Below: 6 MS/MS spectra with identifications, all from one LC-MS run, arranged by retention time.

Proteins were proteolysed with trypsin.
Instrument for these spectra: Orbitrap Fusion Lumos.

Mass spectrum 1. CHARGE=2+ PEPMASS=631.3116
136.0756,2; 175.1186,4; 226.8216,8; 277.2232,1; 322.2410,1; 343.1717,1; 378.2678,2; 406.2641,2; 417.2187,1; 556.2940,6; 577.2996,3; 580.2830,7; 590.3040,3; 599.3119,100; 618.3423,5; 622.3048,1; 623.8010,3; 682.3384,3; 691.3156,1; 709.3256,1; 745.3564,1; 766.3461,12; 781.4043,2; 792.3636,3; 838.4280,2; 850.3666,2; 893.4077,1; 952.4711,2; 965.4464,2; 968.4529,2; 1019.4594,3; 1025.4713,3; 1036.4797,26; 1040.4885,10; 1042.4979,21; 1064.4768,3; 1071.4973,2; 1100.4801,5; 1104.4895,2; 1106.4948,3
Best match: (tmtpro)-TM(ox)EYGNAR [0.90]
Precursor error: -0.5 ppm; Intensity explained: 53%; Neutral mass: 1260.609 Da
Peak identities:
136.0756,2 <immonium Y>; 175.1186,4 <y1>; 226.8216,8 <?>; 277.2232,1 <?>; 322.2410,1 <?>; 343.1717,1 <y3-NH3>; 378.2678,2 <a1>; 406.2641,2 <b1>; 417.2187,1 <y4>; 556.2940,6 <?>; 577.2996,3 <?>; 580.2830,7 <y5>; 590.3040,3 <?>; 599.3119,100 <precursor-CH4SO²⁺>; 618.3423,5 <b3-CH4SO>; 622.3048,1 <precursor-H2O²⁺>; 623.8010,3 <?>; 682.3384,3 <b3>; 691.3156,1 <y6-H2O>; 709.3256,1 <y6>; 745.3564,1 <?>; 766.3461,12 <?>; 781.4043,2 <b4-CH4SO>; 792.3636,3 <y7-CH4SO>; 838.4280,2 <b5-CH4SO>; 850.3666,2 <?>; 893.4077,1 <?>; 952.4711,2 <b6-CH4SO>; 965.4464,2 <?>; 968.4529,2 <?>; 1019.4594,3 <?>; 1025.4713,3 <?>; 1036.4797,26 <?>; 1040.4885,10 <?>; 1042.4979,21 <?>; 1064.4768,3 <?>; 1071.4973,2 <?>; 1100.4801,5 <?>; 1104.4895,2 <?>; 1106.4948,3 <?>

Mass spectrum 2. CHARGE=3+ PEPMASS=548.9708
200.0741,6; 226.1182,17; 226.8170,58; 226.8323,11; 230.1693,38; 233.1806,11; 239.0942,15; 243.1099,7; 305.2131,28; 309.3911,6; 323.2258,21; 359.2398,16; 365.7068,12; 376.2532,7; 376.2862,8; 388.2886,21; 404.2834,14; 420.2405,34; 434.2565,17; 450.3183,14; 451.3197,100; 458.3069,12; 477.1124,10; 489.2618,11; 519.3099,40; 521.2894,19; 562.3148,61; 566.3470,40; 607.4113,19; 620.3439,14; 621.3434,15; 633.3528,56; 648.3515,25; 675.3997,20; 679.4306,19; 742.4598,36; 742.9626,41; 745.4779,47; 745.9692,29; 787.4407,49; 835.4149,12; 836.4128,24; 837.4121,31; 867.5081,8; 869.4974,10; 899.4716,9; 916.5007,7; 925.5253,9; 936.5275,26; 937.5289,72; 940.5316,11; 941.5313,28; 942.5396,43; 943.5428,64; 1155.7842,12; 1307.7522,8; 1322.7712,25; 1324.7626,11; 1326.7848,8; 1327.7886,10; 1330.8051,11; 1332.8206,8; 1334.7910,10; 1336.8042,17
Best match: (tmtpro)-VDNPQSNQVALR [0.90]
Precursor error: -0.6 ppm; Intensity explained: 15%; Neutral mass: 1643.891 Da
Peak identities:
200.0741,6 <?>; 226.1182,17 <?>; 226.8170,58 <?>; 226.8323,11 <?>; 230.1693,38 <?>; 233.1806,11 <?>; 239.0942,15 <?>; 243.1099,7 <?>; 305.2131,28 <whole tag>; 309.3911,6 <?>; 323.2258,21 <?>; 359.2398,16 <y3>; 365.7068,12 <?>; 376.2532,7 <?>; 376.2862,8 <a1>; 388.2886,21 <?>; 404.2834,14 <b1>; 420.2405,34 <?>; 434.2565,17 <?>; 450.3183,14 <?>; 451.3197,100 <?>; 458.3069,12 <y4>; 477.1124,10 <?>; 489.2618,11 <?>; 519.3099,40 <b2>; 521.2894,19 <?>; 562.3148,61 <?>; 566.3470,40 <?>; 607.4113,19 <?>; 620.3439,14 <?>; 621.3434,15 <?>; 633.3528,56 <b3>; 648.3515,25 <?>; 675.3997,20 <?>; 679.4306,19 <?>; 742.4598,36 <?>; 742.9626,41 <?>; 745.4779,47 <?>; 745.9692,29 <?>; 787.4407,49 <y7>; 835.4149,12 <?>; 836.4128,24 <?>; 837.4121,31 <?>; 867.5081,8 <?>; 869.4974,10 <?>; 899.4716,9 <?>; 916.5007,7 <?>; 925.5253,9 <?>; 936.5275,26 <?>; 937.5289,72 <?>; 940.5316,11 <?>; 941.5313,28 <?>; 942.5396,43 <?>; 943.5428,64 <?>; 1155.7842,12 <?>; 1307.7522,8 <?>; 1322.7712,25 <?>; 1324.7626,11 <?>; 1326.7848,8 <?>; 1327.7886,10 <?>; 1330.8051,11 <?>; 1332.8206,8 <?>; 1334.7910,10 <?>; 1336.8042,17 <?>

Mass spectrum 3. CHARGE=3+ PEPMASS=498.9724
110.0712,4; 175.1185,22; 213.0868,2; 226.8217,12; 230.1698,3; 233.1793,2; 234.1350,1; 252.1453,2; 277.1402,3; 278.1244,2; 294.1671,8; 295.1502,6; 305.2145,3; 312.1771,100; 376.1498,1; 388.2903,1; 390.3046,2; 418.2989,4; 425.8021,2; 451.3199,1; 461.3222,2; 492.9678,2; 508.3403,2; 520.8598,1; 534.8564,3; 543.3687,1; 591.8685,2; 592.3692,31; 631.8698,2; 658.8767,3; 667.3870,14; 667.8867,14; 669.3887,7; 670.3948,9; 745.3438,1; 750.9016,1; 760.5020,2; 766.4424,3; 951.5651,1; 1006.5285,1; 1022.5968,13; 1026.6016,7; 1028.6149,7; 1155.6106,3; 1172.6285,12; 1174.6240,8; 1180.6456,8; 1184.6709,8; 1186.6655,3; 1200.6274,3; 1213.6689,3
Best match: (tmtpro)-LK(tmtpro)AFDHR [0.98]
Precursor error: -0.7 ppm; Intensity explained: 53%; Neutral mass: 1493.895 Da
Peak identities:
110.0712,4 <immonium H>; 175.1185,22 <y1>; 213.0868,2 <?>; 226.8217,12 <?>; 230.1698,3 <?>; 233.1793,2 <?>; 234.1350,1 <?>; 252.1453,2 <?>; 277.1402,3 <?>; 278.1244,2 <?>; 294.1671,8 <y2-H2O>; 295.1502,6 <y2-NH3>; 305.2145,3 <whole tag>; 312.1771,100 <y2>; 376.1498,1 <?>; 388.2903,1 <?>; 390.3046,2 <a1>; 418.2989,4 <b1>; 425.8021,2 <b2²⁺>; 451.3199,1 <?>; 461.3222,2 <b3²⁺>; 492.9678,2 <precursor-H2O³⁺>; 508.3403,2 <?>; 520.8598,1 <?>; 534.8564,3 <b4²⁺>; 543.3687,1 <?>; 591.8685,2 <?>; 592.3692,31 <b5²⁺>; 631.8698,2 <?>; 658.8767,3 <?>; 667.3870,14 <?>; 667.8867,14 <?>; 669.3887,7 <?>; 670.3948,9 <?>; 745.3438,1 <?>; 750.9016,1 <?>; 760.5020,2 <?>; 766.4424,3 <internal K(tmtpro)AFD>; 951.5651,1 <?>; 1006.5285,1 <?>; 1022.5968,13 <?>; 1026.6016,7 <?>; 1028.6149,7 <?>; 1155.6106,3 <?>; 1172.6285,12 <?>; 1174.6240,8 <?>; 1180.6456,8 <?>; 1184.6709,8 <?>; 1186.6655,3 <?>; 1200.6274,3 <?>; 1213.6689,3 <?>

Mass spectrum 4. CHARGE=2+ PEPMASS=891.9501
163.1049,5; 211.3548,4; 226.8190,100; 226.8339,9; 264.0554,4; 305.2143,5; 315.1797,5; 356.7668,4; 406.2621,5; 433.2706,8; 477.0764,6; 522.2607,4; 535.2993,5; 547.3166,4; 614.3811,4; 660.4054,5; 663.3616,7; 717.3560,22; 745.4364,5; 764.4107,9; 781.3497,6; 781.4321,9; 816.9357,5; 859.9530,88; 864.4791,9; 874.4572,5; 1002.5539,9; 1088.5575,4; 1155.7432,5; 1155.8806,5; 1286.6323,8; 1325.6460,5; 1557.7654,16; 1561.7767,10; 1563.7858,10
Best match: (tmtpro)-QNLNIDSVSEM(ox)RG [0.90]
Precursor error: -2.6 ppm; Intensity explained: 39%; Neutral mass: 1781.886 Da
Peak identities:
163.1049,5 <?>; 211.3548,4 <?>; 226.8190,100 <?>; 226.8339,9 <?>; 264.0554,4 <?>; 305.2143,5 <whole tag>; 315.1797,5 <y3-CH4SO>; 356.7668,4 <?>; 406.2621,5 <?>; 433.2706,8 <b1>; 477.0764,6 <?>; 522.2607,4 <?>; 535.2993,5 <?>; 547.3166,4 <b2>; 614.3811,4 <?>; 660.4054,5 <b3>; 663.3616,7 <?>; 717.3560,22 <y7-CH4SO>; 745.4364,5 <?>; 764.4107,9 <?>; 781.3497,6 <y7>; 781.4321,9 <?>; 816.9357,5 <?>; 859.9530,88 <precursor-CH4SO²⁺>; 864.4791,9 <?>; 874.4572,5 <?>; 1002.5539,9 <b6>; 1088.5575,4 <?>; 1155.7432,5 <?>; 1155.8806,5 <?>; 1286.6323,8 <y12-CH4SO>; 1325.6460,5 <?>; 1557.7654,16 <?>; 1561.7767,10 <?>; 1563.7858,10 <?>

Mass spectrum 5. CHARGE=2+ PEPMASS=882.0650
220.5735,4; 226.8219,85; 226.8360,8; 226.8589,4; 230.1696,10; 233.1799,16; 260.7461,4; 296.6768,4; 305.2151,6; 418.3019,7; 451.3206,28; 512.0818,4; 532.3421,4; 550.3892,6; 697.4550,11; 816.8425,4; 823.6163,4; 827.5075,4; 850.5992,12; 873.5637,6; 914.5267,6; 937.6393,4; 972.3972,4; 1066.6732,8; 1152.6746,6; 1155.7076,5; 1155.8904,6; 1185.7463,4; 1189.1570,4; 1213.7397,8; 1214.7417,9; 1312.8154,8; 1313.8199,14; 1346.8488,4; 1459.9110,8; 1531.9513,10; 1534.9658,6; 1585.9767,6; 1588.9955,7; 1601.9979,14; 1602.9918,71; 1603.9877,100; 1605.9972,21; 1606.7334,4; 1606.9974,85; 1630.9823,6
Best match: (tmtpro)-LK(tmtpro)SEFVK(tmtpro) [0.90]
Precursor error: -1.1 ppm; Intensity explained: 18%; Protein match: Alkylphosphonate utilization operon protein (phnA, Q6MJW4); Protein's organism: Bdellovibrio bacteriovorus; Neutral mass: 1762.115 Da
Peak identities:
220.5735,4 <?>; 226.8219,85 <?>; 226.8360,8 <?>; 226.8589,4 <?>; 230.1696,10 <?>; 233.1799,16 <?>; 260.7461,4 <?>; 296.6768,4 <?>; 305.2151,6 <whole tag>; 418.3019,7 <b1>; 451.3206,28 <y1>; 512.0818,4 <?>; 532.3421,4 <?>; 550.3892,6 <y2>; 697.4550,11 <y3>; 816.8425,4 <?>; 823.6163,4 <?>; 827.5075,4 <?>; 850.5992,12 <b2>; 873.5637,6 <precursor-NH3²⁺>; 914.5267,6 <?>; 937.6393,4 <b3>; 972.3972,4 <?>; 1066.6732,8 <b4>; 1152.6746,6 <?>; 1155.7076,5 <?>; 1155.8904,6 <?>; 1185.7463,4 <a5>; 1189.1570,4 <?>; 1213.7397,8 <b5>; 1214.7417,9 <b5 M+1>; 1312.8154,8 <b6>; 1313.8199,14 <?>; 1346.8488,4 <?>; 1459.9110,8 <?>; 1531.9513,10 <?>; 1534.9658,6 <?>; 1585.9767,6 <?>; 1588.9955,7 <?>; 1601.9979,14 <?>; 1602.9918,71 <?>; 1603.9877,100 <?>; 1605.9972,21 <?>; 1606.7334,4 <?>; 1606.9974,85 <?>; 1630.9823,6 <?>

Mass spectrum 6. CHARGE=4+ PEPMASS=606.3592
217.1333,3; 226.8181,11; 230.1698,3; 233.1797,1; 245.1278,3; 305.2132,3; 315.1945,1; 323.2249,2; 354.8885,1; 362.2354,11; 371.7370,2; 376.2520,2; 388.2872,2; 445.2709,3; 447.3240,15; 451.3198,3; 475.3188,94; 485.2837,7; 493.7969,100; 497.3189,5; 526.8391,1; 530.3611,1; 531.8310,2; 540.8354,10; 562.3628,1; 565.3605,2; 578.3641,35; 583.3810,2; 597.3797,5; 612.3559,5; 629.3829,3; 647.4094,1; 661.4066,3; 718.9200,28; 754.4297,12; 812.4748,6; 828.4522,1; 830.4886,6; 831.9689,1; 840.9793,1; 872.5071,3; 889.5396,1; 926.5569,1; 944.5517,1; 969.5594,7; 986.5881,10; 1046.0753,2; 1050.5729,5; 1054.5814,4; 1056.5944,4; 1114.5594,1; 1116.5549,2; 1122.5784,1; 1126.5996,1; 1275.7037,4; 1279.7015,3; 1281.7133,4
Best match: (tmtpro)-AK(tmtpro)GQSLQDPFLNALRR [0.99]
Precursor error: -1.0 ppm; Intensity explained: 46%; Neutral mass: 2421.408 Da
Peak identities:
217.1333,3 <internal PF-CO>; 226.8181,11 <?>; 230.1698,3 <?>; 233.1797,1 <?>; 245.1278,3 <internal PF>; 305.2132,3 <whole tag>; 315.1945,1 <y5²⁺>; 323.2249,2 <?>; 354.8885,1 <?>; 362.2354,11 <?>; 371.7370,2 <y6²⁺>; 376.2520,2 <b1>; 388.2872,2 <?>; 445.2709,3 <y7²⁺>; 447.3240,15 <?>; 451.3198,3 <?>; 475.3188,94 <?>; 485.2837,7 <y8-NH3²⁺>; 493.7969,100 <y8²⁺>; 497.3189,5 <b4²⁺>; 526.8391,1 <?>; 530.3611,1 <?>; 531.8310,2 <b5-H2O²⁺>; 540.8354,10 <b5²⁺>; 562.3628,1 <?>; 565.3605,2 <?>; 578.3641,35 <?>; 583.3810,2 <?>; 597.3797,5 <b6²⁺>; 612.3559,5 <y5-NH3>; 629.3829,3 <y5>; 647.4094,1 <?>; 661.4066,3 <b7²⁺>; 718.9200,28 <b8²⁺>; 754.4297,12 <?>; 812.4748,6 <?>; 828.4522,1 <?>; 830.4886,6 <?>; 831.9689,1 <b10-H2O²⁺>; 840.9793,1 <b10²⁺>; 872.5071,3 <y7-NH3>; 889.5396,1 <y7>; 926.5569,1 <?>; 944.5517,1 <?>; 969.5594,7 <y8-NH3>; 986.5881,10 <y8>; 1046.0753,2 <?>; 1050.5729,5 <?>; 1054.5814,4 <?>; 1056.5944,4 <?>; 1114.5594,1 <?>; 1116.5549,2 <?>; 1122.5784,1 <?>; 1126.5996,1 <?>; 1275.7037,4 <?>; 1279.7015,3 <?>; 1281.7133,4 <?>